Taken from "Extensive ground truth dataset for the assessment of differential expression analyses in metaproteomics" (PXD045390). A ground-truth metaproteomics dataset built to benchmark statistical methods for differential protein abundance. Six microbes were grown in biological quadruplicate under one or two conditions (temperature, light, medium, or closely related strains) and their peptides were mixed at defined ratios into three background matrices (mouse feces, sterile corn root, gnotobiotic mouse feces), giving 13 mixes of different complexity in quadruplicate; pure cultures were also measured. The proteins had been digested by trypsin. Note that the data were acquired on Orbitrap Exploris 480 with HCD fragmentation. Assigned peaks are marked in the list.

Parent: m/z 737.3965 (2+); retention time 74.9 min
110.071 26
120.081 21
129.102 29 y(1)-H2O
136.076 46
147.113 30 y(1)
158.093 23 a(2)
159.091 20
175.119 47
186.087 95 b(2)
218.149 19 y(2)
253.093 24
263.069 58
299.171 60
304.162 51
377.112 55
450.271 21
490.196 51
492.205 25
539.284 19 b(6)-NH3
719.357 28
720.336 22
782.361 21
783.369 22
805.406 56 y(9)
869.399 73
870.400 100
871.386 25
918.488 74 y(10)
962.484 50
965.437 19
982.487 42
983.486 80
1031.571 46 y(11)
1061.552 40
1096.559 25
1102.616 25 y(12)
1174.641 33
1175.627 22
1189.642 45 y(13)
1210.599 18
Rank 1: ANVSAIITETGAAGAK, near certain, 99%
Modified residues: none; Formula: C62H108N18O23; Calculated mass: 1472.7835 Da; Intensity explained: 29%
Likely interfering peptide: M[+15.9949]DNLLSANYTDAK, charge 2, m/z 736.34; its peaks: 263.069 [b(2)]; 377.112 [b(3)]; 490.196 [b(4)]; 869.399 [y(8)]; 982.487 [y(9)]